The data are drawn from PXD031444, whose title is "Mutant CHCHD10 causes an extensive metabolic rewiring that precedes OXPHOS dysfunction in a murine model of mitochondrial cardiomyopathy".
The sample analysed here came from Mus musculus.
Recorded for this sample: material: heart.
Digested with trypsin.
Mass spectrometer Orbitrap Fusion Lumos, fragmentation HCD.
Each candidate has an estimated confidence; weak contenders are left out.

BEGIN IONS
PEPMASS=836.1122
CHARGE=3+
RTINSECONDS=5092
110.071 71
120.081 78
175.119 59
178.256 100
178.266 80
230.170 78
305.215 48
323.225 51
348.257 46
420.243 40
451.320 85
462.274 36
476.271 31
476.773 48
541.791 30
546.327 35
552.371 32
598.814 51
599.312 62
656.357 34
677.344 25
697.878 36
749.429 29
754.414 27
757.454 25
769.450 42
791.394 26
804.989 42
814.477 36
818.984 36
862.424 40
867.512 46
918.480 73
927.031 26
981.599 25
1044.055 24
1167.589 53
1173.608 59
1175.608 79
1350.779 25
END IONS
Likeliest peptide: (+304.21)-DEGANAFFK(+304.21)GAW(+15.99)SNVLR
Probability correct: 0.35
Observed mass: 2505.315 Da
Labelled peaks:
175.12	y1
918.48	y8
1350.78	y9
749.43	y10 2+
1044.06	y16 2+
420.24	b1
677.34	b4
791.39	b5
862.42	b6
120.08	imm(F)
305.22	tag ion